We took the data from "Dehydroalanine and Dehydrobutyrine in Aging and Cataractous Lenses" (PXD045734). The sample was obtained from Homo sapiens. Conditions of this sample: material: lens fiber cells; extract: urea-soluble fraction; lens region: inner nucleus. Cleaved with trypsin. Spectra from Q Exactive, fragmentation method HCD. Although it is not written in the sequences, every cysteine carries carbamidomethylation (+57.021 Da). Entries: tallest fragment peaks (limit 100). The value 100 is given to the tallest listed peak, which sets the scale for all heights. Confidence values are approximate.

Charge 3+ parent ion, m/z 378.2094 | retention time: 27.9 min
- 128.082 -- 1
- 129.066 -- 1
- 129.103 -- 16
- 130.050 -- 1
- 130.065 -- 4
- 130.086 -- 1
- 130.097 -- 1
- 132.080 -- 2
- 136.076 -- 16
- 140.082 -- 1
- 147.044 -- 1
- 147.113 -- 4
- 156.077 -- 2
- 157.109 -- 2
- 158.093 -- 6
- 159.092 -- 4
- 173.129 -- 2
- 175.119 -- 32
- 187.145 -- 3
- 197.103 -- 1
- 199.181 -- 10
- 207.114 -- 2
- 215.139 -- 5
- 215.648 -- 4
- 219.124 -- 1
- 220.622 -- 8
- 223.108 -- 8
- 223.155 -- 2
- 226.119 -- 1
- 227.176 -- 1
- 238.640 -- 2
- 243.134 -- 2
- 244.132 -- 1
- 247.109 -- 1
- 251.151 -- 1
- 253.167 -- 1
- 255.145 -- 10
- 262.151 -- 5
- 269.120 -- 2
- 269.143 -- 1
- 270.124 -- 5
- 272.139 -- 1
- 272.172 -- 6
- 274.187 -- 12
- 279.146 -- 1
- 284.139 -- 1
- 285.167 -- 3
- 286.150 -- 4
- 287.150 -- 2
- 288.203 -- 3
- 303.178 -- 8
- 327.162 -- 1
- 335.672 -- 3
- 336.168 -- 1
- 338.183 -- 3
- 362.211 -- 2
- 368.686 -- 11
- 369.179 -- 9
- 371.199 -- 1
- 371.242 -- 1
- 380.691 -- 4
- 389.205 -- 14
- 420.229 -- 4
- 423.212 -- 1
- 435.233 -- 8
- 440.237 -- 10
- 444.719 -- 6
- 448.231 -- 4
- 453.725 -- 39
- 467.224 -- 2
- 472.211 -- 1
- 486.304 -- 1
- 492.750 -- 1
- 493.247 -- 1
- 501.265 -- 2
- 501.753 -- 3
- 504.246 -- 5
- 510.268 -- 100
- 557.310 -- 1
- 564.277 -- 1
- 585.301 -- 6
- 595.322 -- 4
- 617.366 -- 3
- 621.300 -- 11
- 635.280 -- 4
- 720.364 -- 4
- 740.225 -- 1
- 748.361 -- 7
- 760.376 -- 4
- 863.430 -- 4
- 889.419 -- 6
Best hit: ILERGEYPR, probability 99%
Modified residues: none; Monoisotopic mass: 1131.6037 Da; Precursor error: +2.4 ppm; Share of listed intensity explained: 57%; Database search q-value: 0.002; Protein match: Beta-crystallin A3 (CRYBA1, P05813); Protein positions: 87-95; Measured neutral mass: 1131.606 Da; Specificity: one end was not made by the enzyme
Matched peaks:
175.119	y1
272.172	y2
435.233	y3
564.277	y4
621.300	y5
389.205	y6++
453.725	y7++
510.268	y8++
227.176	b2
157.109	y1-H2O
158.093	y1-NH3
255.145	y2-NH3
760.376	y6-NH3
380.691	y6-NH3++
889.419	y7-NH3
444.719	y7-H2O++
501.265	y8-H2O++
501.753	y8-NH3++
199.181	a2
215.139	LE-CO internal
243.134	LE internal
286.150	ER internal
136.076	imm(Y)